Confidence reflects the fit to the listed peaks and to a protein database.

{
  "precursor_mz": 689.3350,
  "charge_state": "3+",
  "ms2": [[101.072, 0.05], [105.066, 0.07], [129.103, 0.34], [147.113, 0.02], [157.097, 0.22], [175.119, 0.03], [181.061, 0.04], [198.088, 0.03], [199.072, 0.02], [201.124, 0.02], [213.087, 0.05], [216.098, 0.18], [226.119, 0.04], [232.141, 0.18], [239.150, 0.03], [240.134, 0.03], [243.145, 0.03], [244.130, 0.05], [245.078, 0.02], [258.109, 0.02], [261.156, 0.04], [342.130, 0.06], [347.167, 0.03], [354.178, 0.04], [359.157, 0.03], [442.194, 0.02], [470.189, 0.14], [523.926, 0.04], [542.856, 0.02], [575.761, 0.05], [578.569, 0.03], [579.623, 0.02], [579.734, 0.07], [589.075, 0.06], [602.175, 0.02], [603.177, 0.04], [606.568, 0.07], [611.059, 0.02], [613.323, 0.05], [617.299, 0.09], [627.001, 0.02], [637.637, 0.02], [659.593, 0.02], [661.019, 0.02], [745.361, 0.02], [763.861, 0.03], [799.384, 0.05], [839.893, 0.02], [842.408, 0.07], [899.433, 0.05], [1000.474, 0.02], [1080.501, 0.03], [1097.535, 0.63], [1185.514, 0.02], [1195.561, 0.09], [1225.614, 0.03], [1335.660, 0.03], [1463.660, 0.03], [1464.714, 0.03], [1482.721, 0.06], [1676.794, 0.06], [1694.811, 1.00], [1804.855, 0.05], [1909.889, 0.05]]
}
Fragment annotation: 175.12: y1+ +R | 232.14: y2+ +G | 347.17: y3+ +D | 617.30: y6+ +GNV | 745.36: y7+ +Q | 842.41: y8+ +P | 899.43: y9+ +G | 1000.47: y10+ +T | 1097.54: y11+ +P | 1225.61: y12+ +K | 613.32: y12++ | 1482.72: y14+ +EQ | 799.38: y15++ +D | 1694.81: y16+ +P | 1909.89: y18+ +SQ | 157.10: b2+ +GV | 244.13: b3+ +S | 1080.50: y11-NH3+ | 1335.66: y13-H2O+ | 1464.71: y14-H2O+ | 1676.79: y16-H2O+ | 1804.86: y17-H2O+ | 226.12: b3-H2O+ | 354.18: b4-H2O+ | 129.10: a2+ | 198.09: internal SQ-H2O | 213.09: internal PD | 216.10: internal SQ | 245.08: internal DE | 258.11: internal EQ | 342.13: internal PDE | 470.19: internal QPDE | 101.07: imm Q
Proposed peptide: GVSQPDEQKPTGPQGNVDGR, very high, 99%
Modified residues: none | Formula: C84H136N28O33 | Theoretical neutral mass: 2064.9825 Da | Precursor mass error: +0.3 ppm | Backbone bonds with an ion: 15 of 19 | From protein: Intraflagellar transport protein 140 (Tb10.61.2260, Q388F5) | Taxon: Trypanosoma brucei | Observed mass: 2064.983 Da

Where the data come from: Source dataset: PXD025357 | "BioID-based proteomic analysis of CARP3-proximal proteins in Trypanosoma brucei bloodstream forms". Taxon: Trypanosoma brucei. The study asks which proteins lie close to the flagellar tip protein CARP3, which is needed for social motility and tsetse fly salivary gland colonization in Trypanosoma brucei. Experimental condition: material: cells; time: bloodstream form. Digested with trypsin. These spectra were measured on Q Exactive. Peaks come from MaxQuant's processed lists, in which most multiply charged fragments are given as 1+.